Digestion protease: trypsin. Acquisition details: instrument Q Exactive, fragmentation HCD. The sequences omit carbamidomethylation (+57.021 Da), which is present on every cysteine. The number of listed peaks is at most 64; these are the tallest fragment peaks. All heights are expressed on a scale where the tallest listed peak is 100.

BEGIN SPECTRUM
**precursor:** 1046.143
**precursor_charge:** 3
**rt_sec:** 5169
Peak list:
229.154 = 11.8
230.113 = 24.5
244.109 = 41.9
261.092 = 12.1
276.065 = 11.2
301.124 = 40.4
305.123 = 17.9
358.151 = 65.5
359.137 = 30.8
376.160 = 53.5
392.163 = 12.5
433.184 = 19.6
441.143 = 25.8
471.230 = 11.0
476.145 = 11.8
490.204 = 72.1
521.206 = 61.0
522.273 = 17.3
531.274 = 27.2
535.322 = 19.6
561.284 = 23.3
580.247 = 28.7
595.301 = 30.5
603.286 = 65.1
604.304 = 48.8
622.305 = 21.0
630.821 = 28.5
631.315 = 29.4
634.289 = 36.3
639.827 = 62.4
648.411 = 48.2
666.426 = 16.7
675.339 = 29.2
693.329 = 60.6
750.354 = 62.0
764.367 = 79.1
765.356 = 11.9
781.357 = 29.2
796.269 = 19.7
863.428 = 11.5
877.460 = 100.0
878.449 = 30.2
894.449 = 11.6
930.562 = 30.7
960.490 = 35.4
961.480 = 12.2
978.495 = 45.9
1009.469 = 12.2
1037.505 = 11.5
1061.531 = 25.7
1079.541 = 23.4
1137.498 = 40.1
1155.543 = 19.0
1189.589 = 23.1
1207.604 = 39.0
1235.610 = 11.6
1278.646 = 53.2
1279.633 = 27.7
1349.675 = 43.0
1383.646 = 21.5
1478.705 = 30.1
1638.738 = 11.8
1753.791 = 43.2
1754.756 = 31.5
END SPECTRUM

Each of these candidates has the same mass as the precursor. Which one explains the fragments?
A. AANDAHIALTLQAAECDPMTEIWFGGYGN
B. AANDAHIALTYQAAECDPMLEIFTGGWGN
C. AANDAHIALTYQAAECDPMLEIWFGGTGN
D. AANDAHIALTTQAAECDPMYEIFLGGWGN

The answer is D, AANDAHIALTTQAAECDPMYEIFLGGWGN.

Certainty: very high
Peak assignments: {"376.160": "y3", "433.184": "y4", "490.204": "y5", "603.286": "y6", "750.354": "y7", "863.428": "y8", "1155.543": "y10", "1383.646": "y12", "580.247": "b6", "693.329": "b7", "764.367": "b8", "877.460": "b9", "978.495": "b10", "1079.541": "b11", "1207.604": "b12", "604.304": "b12 2+", "1278.646": "b13", "639.827": "b13 2+", "1349.675": "b14", "675.339": "b14 2+", "1478.705": "b15", "1638.738": "b16", "1753.791": "b17", "1137.498": "b21 2+", "358.151": "y3-H2O", "359.137": "y3-NH3", "960.490": "b10-H2O", "961.480": "b10-NH3", "1061.531": "b11-H2O", "531.274": "b11-H2O 2+", "1189.589": "b12-H2O", "595.301": "b12-H2O 2+", "630.821": "b13-H2O 2+", "631.315": "b13-NH3 2+", "230.113": "int TQ", "244.109": "int GW", "276.065": "int CD", "392.163": "int PMY", "476.145": "int AECD", "521.206": "int PMYE", "634.289": "int PMYEI", "781.357": "int PMYEIF"}